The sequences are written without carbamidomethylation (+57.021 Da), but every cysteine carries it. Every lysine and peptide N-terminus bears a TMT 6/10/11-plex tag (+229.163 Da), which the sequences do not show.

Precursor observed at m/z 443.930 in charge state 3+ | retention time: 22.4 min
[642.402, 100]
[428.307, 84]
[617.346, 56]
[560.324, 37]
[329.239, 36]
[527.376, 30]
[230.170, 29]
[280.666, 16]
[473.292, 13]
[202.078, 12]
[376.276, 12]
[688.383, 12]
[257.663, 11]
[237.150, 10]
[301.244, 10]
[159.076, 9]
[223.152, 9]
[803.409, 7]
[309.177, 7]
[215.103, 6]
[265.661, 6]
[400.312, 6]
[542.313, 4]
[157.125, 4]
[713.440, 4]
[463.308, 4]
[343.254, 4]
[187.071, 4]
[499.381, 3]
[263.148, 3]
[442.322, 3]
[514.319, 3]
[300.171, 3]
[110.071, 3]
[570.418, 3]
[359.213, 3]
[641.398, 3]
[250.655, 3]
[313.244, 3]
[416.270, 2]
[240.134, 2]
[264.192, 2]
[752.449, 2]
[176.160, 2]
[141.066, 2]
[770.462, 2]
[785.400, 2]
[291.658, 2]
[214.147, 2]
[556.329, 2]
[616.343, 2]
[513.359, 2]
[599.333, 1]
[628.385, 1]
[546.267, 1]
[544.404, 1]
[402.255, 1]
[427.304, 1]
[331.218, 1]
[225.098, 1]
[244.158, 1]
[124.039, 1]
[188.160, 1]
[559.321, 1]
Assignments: y1 (376.276), y2 (463.308), y3 (560.324), y3 2+ (280.666), y4 (617.346), y4 2+ (309.177), y5 (688.383), y6 (803.409), b1 (329.239), b2 (428.307), b3 (527.376), b4 (642.402), b5 (713.440), b6 (770.462), y2-H2O 2+ (223.152), y3-H2O (542.313), y4-H2O (599.333), y4-H2O 2+ (300.171), y6-H2O (785.400), b6-H2O (752.449), a1 (301.244), a2 (400.312), a3 (499.381), internal-DA-CO (159.076), internal-DA (187.071), internal-VD (215.103), cleaved tag (230.170)
Ranking:
* VVVDAGD[Dehydrated]SK: 70%
* VVVDAGDS[Dehydrated]K: 20%

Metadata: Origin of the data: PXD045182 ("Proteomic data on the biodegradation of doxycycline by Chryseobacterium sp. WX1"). The sample originates from Chryseobacterium sp. P567. Cleavage enzyme: trypsin. Measured on Orbitrap Exploris 480 (HCD).